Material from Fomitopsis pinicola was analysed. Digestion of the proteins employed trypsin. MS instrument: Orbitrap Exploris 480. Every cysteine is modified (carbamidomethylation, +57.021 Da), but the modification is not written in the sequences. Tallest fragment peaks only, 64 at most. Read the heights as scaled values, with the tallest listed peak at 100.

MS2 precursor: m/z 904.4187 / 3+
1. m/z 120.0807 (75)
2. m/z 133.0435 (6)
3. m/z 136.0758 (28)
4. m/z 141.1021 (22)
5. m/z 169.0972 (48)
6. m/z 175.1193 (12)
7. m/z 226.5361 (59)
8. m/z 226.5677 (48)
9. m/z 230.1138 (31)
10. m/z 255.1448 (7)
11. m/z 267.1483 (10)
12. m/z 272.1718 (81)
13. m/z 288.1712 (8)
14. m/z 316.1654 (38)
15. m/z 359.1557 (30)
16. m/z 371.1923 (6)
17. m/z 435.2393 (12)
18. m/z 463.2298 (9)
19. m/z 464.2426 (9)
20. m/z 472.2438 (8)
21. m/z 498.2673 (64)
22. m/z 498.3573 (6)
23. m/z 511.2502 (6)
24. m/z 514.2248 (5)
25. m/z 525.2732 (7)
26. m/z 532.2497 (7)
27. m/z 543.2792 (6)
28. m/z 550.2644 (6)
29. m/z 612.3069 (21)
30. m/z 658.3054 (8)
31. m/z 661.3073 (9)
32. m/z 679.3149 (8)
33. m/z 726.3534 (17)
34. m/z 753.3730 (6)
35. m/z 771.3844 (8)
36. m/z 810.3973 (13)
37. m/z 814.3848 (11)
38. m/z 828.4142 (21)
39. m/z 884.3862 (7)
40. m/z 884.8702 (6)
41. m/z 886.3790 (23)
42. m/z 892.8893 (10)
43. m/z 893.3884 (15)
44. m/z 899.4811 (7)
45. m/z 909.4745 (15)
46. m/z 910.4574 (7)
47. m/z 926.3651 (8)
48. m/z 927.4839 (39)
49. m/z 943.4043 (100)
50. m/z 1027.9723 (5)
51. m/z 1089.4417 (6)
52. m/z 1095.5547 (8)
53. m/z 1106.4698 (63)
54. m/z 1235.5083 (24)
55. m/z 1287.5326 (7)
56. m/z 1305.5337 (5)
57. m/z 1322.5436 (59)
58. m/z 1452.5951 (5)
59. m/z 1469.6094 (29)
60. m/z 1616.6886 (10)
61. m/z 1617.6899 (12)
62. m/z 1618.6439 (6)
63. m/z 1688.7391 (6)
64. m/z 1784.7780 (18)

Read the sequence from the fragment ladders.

Neutral precursor mass: 2710.234 Da, from m/z 904.4187 at charge 3+.

From the C-terminus, the y series, with water plus one proton (19.018) as its origin:
y1 175.1193: +156.1015 = R
y2 272.1718: +97.0525 = P
y4 498.2673: +226.0955 = perhaps E + P (order unknown)
y5 612.3069: +114.0396 = N
y6 726.3534: +114.0465 = N
y7 886.3790: +160.0256 = C(+57.02)
y8 943.4043: +57.0253 = G
y9 1106.4698: +163.0655 = Y
y10 1235.5083: +129.0385 = E
y11 1322.5436: +87.0353 = S
y12 1469.6094: +147.0658 = F
y13 1616.6886: +147.0792 = F
y15 1784.7780: +168.0894 = perhaps A + P (order unknown)
Mass difference, last y ion to MH+: 926.46 = a stretch of undetermined residues

The b series goes from the N-terminus, and its starting value is a proton (1.007):
b2 230.1138: +229.1065 = perhaps Q + T (order unknown)
b3 359.1557: +129.0419 = E
b4 472.2438: +113.0881 = L/I
b5 543.2792: +71.0354 = A
b6 658.3054: +115.0262 = D
b7 771.3844: +113.0790 = L/I
b8 828.4142: +57.0298 = G
b9 927.4839: +99.0697 = V
b11 1095.5547: +168.0708 = perhaps A + P (order unknown)

Sequence with mass gaps: <gap 229.1065>ELADLGV<gap 168.0708>FFSEYGCNN<gap 226.0955>PR. Read L as L or I.

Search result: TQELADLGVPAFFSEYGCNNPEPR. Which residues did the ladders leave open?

TQ weighs 229.106, for the gap of 229.1065.
PA weighs 168.090, for the gap of 168.0708.
PE weighs 226.095, for the gap of 226.0955.
The whole peptide comes to 2710.233 Da, against 2710.234 measured.

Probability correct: 99%
Fragment assignments: 175.1193 y1 +R, 272.1718 y2 +P, 498.2673 y4 +PE, 612.3069 y5 +N, 726.3534 y6 +N, 886.3790 y7 +C, 943.4043 y8 +G, 1106.4698 y9 +Y, 1235.5083 y10 +E, 1322.5436 y11 +S, 1469.6094 y12 +F, 1616.6886 y13 +F, 1784.7780 y15 +PA, 892.8893 y15++, 230.1138 b2 +TQ, 359.1557 b3 +E, 472.2438 b4 +L, 543.2792 b5 +A, 658.3054 b6 +D, 771.3844 b7 +L, 828.4142 b8 +G, 927.4839 b9 +V, 1095.5547 b11 +PA, 255.1448 y2-NH3, 1089.4417 y9-NH3, 1305.5337 y11-NH3, 1452.5951 y12-NH3, 884.3862 y15-NH3++, 525.2732 b5-H2O, 753.3730 b7-H2O, 810.3973 b8-H2O, 909.4745 b9-H2O, 910.4574 b9-NH3, 899.4811 a9, 141.1021 int. PA-CO, 169.0972 int. PA, 316.1654 int. PAF, 371.1923 int. QEL, 550.2644 int. PAFFS, 120.0807 immonium F, 133.0435 immonium C(cam), 136.0758 immonium Y, 893.3884 y15++ isotope, 1617.6899 y13 isotope